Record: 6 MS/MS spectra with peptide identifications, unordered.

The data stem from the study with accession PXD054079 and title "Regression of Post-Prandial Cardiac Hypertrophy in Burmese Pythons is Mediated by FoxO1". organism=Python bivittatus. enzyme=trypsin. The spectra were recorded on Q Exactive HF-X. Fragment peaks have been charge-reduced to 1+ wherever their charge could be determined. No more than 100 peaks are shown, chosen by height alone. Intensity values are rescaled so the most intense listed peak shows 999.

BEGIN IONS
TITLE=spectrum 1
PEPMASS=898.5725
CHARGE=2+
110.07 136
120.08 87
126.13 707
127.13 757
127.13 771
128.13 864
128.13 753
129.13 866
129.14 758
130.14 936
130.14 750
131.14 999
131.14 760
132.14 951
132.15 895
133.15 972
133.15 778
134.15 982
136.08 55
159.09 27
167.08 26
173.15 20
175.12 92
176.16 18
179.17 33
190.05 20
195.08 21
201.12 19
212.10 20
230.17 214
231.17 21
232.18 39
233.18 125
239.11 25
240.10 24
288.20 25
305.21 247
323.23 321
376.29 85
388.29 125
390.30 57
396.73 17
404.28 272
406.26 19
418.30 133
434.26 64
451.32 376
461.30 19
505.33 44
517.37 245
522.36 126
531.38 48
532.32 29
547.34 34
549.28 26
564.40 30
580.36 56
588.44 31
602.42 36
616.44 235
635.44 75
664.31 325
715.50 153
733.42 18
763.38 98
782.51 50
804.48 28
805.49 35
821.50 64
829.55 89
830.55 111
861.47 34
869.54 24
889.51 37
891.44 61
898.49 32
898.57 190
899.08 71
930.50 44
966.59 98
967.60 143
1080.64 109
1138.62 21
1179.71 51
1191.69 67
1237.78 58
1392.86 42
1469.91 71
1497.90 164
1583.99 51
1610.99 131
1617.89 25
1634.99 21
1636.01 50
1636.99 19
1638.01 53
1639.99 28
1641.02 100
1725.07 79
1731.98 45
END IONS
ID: [TMTpro]-VLVVNPSFLAK[TMTpro] selected as M+1
Match confidence: 99%
Not ruled out: none
Share of listed intensity explained: 80%
Bonds covered: 10 of 10
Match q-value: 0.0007
Source protein: N-acetyltransferase family 8 member 3-like (LOC103053349, A0A9F2RFX4)
Location: 295-305
Residues the ladder does not order: none
Ions assigned:
mz,ion
451.32,y1
522.36,y2
635.44,y3
782.51,y4
869.54,y5
966.59,y6
1080.64,y7
1179.71,y8
404.28,b1
517.37,b2
616.44,b3
715.50,b4
829.55,b5
505.33,y2-NH3
376.29,a1
588.44,a3
120.08,imm F
305.21,whole tag
126.13,reporter ion
127.13,reporter ion
127.13,reporter ion
128.13,reporter ion
128.13,reporter ion
129.13,reporter ion
129.14,reporter ion
130.14,reporter ion
130.14,reporter ion
131.14,reporter ion
131.14,reporter ion
132.14,reporter ion
132.15,reporter ion
133.15,reporter ion
133.15,reporter ion
134.15,reporter ion
830.55,b5 iso1
967.60,y6 iso1

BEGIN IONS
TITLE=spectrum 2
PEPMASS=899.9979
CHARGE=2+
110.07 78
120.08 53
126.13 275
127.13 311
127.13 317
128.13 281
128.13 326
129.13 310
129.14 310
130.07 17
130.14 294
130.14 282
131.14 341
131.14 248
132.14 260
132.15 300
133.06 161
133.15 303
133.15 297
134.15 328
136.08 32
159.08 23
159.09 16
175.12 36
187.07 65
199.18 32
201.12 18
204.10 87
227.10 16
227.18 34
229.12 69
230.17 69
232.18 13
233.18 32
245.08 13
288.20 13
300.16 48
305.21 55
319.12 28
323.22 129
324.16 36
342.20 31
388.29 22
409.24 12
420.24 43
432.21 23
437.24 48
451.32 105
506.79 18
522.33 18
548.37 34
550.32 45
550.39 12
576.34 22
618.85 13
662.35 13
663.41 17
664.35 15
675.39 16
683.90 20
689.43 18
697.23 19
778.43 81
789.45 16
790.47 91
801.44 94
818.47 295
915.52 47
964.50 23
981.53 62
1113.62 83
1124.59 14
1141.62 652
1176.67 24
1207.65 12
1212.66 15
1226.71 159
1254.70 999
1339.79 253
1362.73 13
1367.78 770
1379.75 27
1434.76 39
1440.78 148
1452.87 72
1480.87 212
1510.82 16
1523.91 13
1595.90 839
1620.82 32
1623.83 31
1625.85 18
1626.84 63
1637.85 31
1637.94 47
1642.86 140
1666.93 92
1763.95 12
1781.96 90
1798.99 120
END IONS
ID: [TMTpro]-DRLEPPELILDAN
Match confidence: 99%
Not ruled out: none
Share of listed intensity explained: 86%
Bonds covered: 12 of 12
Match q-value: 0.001
Source protein: Titin (TTN, A0A9F5I8Y1)
Location: 16506-16518
Specificity: one end was not made by the enzyme
Residues the ladder does not order: none
Ions assigned:
mz,ion
204.10,y2
319.12,y3
432.21,y4
981.53,y9
1379.75,y12
420.24,b1
576.34,b2
689.43,b3
818.47,b4
915.52,b5
506.79,b6²⁺
1141.62,b7
1254.70,b8
1367.78,b9
1480.87,b10
1595.90,b11
1666.93,b12
187.07,y2-NH3
964.50,y9-NH3
1362.73,y12-NH3
801.44,b4-NH3
1124.59,b7-NH3
618.85,b8-H2O²⁺
675.39,b9-H2O²⁺
789.45,b11-H2O²⁺
790.47,a4
1113.62,a7
1226.71,a8
1339.79,a9
1452.87,a10
1798.99,parent
199.18,LI-CO internal
201.12,LD-CO internal
227.10,EP internal
227.18,LI internal
229.12,LD internal
300.16,LDA internal
324.16,EPP internal
342.20,ILD internal
437.24,LEPP internal
550.32,PPELI internal
663.41,PPELIL internal
305.21,whole tag
126.13,reporter ion
127.13,reporter ion
127.13,reporter ion
128.13,reporter ion
128.13,reporter ion
129.13,reporter ion
129.14,reporter ion
130.14,reporter ion
130.14,reporter ion
131.14,reporter ion
131.14,reporter ion
132.14,reporter ion
132.15,reporter ion
133.15,reporter ion
133.15,reporter ion
134.15,reporter ion

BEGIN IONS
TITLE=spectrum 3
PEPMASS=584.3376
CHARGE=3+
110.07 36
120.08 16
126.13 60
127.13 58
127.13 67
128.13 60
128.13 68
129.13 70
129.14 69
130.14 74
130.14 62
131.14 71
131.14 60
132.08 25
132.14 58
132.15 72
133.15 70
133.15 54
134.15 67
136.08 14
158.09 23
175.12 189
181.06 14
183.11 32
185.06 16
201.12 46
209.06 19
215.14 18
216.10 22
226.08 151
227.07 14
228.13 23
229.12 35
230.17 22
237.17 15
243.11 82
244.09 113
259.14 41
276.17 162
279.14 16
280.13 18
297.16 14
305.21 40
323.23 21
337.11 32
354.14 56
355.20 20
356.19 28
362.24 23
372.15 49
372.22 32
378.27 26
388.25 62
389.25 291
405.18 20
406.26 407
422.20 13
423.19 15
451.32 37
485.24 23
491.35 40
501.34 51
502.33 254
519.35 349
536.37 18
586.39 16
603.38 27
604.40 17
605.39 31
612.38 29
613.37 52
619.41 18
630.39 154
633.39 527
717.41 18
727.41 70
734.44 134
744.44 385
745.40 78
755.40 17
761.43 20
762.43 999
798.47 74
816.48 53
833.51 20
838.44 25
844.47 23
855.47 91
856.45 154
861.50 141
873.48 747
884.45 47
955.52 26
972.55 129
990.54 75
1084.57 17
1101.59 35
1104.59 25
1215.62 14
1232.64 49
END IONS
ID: [TMTpro]-TINEIENQILTR selected as M+3
Match confidence: 99%
Not ruled out: none
Share of listed intensity explained: 82%
Bonds covered: 11 of 11
Source protein: Alpha-actinin-3 (LOC103058086, A0A9F2WJ77)
Location: 735-746
Residues the ladder does not order: none
Ions assigned:
mz,ion
175.12,y1
276.17,y2
389.25,y3
502.33,y4
630.39,y5
744.44,y6
873.48,y7
406.26,b1
519.35,b2
633.39,b3
762.43,b4
158.09,y1-NH3
259.14,y2-NH3
372.22,y3-NH3
612.38,y5-H2O
613.37,y5-NH3
727.41,y6-NH3
855.47,y7-H2O
856.45,y7-NH3
501.34,b2-H2O
745.40,b4-NH3
378.27,a1
491.35,a2
605.39,a3
734.44,a4
215.14,LT internal
216.10,NE-CO internal
226.08,NE-H2O internal
228.13,IN internal
243.11,NQ internal
244.09,NE internal
354.14,ENQ-H2O internal
356.19,NQI internal
372.15,ENQ internal
485.24,IENQ internal
305.21,whole tag
126.13,reporter ion
127.13,reporter ion
127.13,reporter ion
128.13,reporter ion
128.13,reporter ion
129.13,reporter ion
129.14,reporter ion
130.14,reporter ion
130.14,reporter ion
131.14,reporter ion
131.14,reporter ion
132.14,reporter ion
132.15,reporter ion
133.15,reporter ion
133.15,reporter ion
134.15,reporter ion

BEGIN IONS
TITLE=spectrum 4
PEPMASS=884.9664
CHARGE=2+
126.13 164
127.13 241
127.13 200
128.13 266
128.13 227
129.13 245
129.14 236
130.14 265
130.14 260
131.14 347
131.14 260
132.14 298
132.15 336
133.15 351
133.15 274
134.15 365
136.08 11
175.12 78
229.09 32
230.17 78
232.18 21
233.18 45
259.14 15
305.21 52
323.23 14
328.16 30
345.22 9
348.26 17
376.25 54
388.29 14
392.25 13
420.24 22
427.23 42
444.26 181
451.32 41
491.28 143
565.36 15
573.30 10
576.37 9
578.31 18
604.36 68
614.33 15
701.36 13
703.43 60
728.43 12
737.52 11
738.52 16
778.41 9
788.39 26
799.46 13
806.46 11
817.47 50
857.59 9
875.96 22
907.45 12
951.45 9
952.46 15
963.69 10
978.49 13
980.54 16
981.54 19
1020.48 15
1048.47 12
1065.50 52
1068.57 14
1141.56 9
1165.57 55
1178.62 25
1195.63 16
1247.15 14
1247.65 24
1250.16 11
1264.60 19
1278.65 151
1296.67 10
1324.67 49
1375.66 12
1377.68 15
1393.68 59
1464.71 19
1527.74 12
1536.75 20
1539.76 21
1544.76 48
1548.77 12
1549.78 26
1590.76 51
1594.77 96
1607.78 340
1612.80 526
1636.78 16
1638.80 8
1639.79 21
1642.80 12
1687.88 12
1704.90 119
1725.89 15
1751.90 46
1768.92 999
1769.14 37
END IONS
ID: [TMTpro]-ADIVNYSQEPATR selected as M+1
Match confidence: 99%
Not ruled out: none
Share of listed intensity explained: 61%
Bonds covered: 10 of 12
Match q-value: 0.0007
Source protein: Ras-related protein Rab-28 (RAB28, A0A9F5IJY3)
Location: 215-227
Residues the ladder does not order: P10-T12
Ions assigned:
mz,ion
175.12,y1
444.26,y4
573.30,y5
701.36,y6
788.39,y7
951.45,y8
1065.50,y9
376.25,b1
491.28,b2
604.36,b3
703.43,b4
817.47,b5
980.54,b6
1195.63,b8
1324.67,b9
259.14,y2-NH3
427.23,y4-NH3
1048.47,y9-NH3
799.46,b5-H2O
348.26,a1
576.37,a3
1296.67,a9
136.08,imm Y
305.21,whole tag
126.13,reporter ion
127.13,reporter ion
127.13,reporter ion
128.13,reporter ion
128.13,reporter ion
129.13,reporter ion
129.14,reporter ion
130.14,reporter ion
130.14,reporter ion
131.14,reporter ion
131.14,reporter ion
132.14,reporter ion
132.15,reporter ion
133.15,reporter ion
133.15,reporter ion
134.15,reporter ion
952.46,y8 iso1
981.54,b6 iso1

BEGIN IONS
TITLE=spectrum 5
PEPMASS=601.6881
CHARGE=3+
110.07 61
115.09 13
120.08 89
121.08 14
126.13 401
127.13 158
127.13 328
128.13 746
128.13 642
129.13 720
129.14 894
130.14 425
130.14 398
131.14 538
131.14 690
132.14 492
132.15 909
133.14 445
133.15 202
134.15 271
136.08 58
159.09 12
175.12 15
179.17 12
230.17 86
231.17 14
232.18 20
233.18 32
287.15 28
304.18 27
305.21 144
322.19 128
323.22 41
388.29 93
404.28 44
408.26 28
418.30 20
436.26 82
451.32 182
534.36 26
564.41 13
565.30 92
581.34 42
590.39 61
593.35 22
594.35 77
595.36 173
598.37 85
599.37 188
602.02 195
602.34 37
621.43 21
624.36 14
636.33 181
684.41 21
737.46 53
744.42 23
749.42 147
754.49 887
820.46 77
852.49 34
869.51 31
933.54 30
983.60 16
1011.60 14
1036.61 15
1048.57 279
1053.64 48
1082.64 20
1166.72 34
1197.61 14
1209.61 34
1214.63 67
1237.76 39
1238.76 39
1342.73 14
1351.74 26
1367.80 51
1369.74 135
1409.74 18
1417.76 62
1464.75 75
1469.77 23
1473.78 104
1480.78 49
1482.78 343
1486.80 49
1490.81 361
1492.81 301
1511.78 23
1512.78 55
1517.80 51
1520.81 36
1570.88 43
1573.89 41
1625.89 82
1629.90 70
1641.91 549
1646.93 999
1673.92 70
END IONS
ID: [TMTpro]-MEALALDFRK[TMTpro] selected as M+1
Match confidence: 99%
Not ruled out: none
Share of listed intensity explained: 67%
Bonds covered: 8 of 9
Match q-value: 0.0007
Source protein: Carnitine O-palmitoyltransferase 1, muscle isoform (CPT1B, A0A9F2REA5)
Location: 204-213
Residues the ladder does not order: F8-R9
Ions assigned:
mz,ion
451.32,y1
754.49,y3
869.51,y4
1053.64,y6
1166.72,y7
1237.76,y8
436.26,b1
565.30,b2
636.33,b3
749.42,b4
820.46,b5
933.54,b6
1048.57,b7
1351.74,b9
590.39,y2-NH3
737.46,y3-NH3
852.49,y4-NH3
1036.61,y6-NH3
408.26,a1
120.08,imm F
305.21,whole tag
126.13,reporter ion
127.13,reporter ion
127.13,reporter ion
128.13,reporter ion
128.13,reporter ion
129.13,reporter ion
129.14,reporter ion
130.14,reporter ion
130.14,reporter ion
131.14,reporter ion
131.14,reporter ion
132.14,reporter ion
132.15,reporter ion
133.14,reporter ion
133.15,reporter ion
134.15,reporter ion
121.08,imm F iso1
1238.76,y8 iso1

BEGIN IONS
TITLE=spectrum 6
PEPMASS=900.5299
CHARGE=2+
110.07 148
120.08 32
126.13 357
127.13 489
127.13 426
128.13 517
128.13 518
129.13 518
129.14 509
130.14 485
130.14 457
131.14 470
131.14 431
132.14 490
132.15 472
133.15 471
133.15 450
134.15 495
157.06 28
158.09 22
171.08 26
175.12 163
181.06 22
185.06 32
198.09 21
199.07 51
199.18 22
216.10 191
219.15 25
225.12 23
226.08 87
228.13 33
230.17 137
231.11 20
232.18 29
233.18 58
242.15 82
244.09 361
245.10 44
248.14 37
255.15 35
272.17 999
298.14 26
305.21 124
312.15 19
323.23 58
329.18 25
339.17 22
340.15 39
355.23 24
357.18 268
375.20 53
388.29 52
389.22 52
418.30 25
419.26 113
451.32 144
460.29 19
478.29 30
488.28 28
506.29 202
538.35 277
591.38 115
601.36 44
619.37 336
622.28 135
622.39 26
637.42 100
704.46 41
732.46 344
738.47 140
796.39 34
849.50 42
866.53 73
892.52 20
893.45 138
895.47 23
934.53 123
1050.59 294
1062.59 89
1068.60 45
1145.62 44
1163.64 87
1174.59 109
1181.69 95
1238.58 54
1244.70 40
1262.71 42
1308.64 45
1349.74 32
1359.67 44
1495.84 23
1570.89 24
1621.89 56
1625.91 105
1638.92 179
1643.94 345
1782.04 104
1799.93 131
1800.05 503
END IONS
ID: [TMTpro]-NSILW[Oxidation]QTVSK[TMTpro]
Match confidence: 90%
Not ruled out: none
Share of listed intensity explained: 69%
Bonds covered: 9 of 9
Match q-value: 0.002
Source protein: Titin (TTN, A0A9F5I8Y1)
Location: 20595-20604
Residues the ladder does not order: none
Ions assigned:
mz,ion
451.32,y1
538.35,y2
637.42,y3
738.47,y4
866.53,y5
1068.60,y6
1181.69,y7
419.26,b1
506.29,b2
619.37,b3
732.46,b4
934.53,b5
1062.59,b6
1163.64,b7
1262.71,b8
1349.74,b9
849.50,y5-NH3
1050.59,y6-H2O
488.28,b2-H2O
601.36,b3-H2O
1145.62,b7-H2O
1244.70,b8-H2O
478.29,a2
591.38,a3
704.46,a4
1800.05,parent
329.18,QTV internal
305.21,whole tag
126.13,reporter ion
127.13,reporter ion
127.13,reporter ion
128.13,reporter ion
128.13,reporter ion
129.13,reporter ion
129.14,reporter ion
130.14,reporter ion
130.14,reporter ion
131.14,reporter ion
131.14,reporter ion
132.14,reporter ion
132.15,reporter ion
133.15,reporter ion
133.15,reporter ion
134.15,reporter ion